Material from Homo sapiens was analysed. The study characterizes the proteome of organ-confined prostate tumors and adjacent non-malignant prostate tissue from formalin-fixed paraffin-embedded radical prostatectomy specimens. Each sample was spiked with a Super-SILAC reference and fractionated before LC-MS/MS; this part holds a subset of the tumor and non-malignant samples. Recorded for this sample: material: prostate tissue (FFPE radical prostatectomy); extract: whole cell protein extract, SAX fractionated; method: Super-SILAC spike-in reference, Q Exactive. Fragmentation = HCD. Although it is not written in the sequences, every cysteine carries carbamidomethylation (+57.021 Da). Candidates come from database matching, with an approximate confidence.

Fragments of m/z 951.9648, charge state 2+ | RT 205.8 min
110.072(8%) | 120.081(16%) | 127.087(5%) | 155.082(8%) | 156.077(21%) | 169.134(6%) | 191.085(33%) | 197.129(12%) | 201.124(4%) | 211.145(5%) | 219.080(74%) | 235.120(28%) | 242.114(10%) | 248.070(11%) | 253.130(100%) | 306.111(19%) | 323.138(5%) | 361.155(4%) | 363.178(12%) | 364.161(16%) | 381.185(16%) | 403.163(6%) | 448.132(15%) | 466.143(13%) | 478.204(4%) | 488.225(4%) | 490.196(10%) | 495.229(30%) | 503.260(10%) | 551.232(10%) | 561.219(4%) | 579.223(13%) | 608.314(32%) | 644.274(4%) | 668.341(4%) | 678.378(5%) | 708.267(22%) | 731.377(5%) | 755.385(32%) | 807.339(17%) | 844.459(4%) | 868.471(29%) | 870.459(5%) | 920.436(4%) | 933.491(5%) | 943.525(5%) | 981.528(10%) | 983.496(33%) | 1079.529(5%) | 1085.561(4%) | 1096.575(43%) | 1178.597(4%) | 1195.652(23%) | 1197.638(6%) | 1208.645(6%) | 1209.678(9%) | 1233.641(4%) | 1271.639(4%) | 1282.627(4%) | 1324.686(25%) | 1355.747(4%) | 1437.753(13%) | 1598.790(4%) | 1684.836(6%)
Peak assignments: y1 = 156.077 | y2 = 253.130 | y3 = 381.185 | y4 = 495.229 | y5 = 608.314 | y6 = 755.385 | y7 = 868.471 | y8 = 983.496 | y9 = 1096.575 | y10 = 1195.652 | y11 = 1324.686 | y12 = 1437.753 | y14 = 1684.836 | b2 = 219.080 | b3 = 306.111 | b4 = 466.143 | b5 = 579.223 | b6 = 708.267 | b7 = 807.339 | b8 = 920.436 | y2-H2O = 235.120 | y3-H2O = 363.178 | y3-NH3 = 364.161 | y4-NH3 = 478.204 | b2-CH4SO = 155.082 | b3-CH4SO = 242.114 | b4-H2O = 448.132 | b5-H2O = 561.219 | b6-CH4SO = 644.274 | a2 = 191.085 | a5 = 551.232 | internal SC = 248.070 | internal SCL = 361.155 | internal CLE = 403.163 | internal SCLE = 490.196 | internal FLNQ = 503.260 | imm H = 110.072 | imm F = 120.081
Proposed peptides:
1) M(+15.99)ASCLEVLDLFLNQPH (secure, 99%)
Modifications: oxidation on M1
Molecular formula: C83H131N21O26S2
Explained intensity: 85%
Cleavages seen: 14 of 15
Neutral mass: 1901.915 Da
Order not shown by the fragments: M1-A2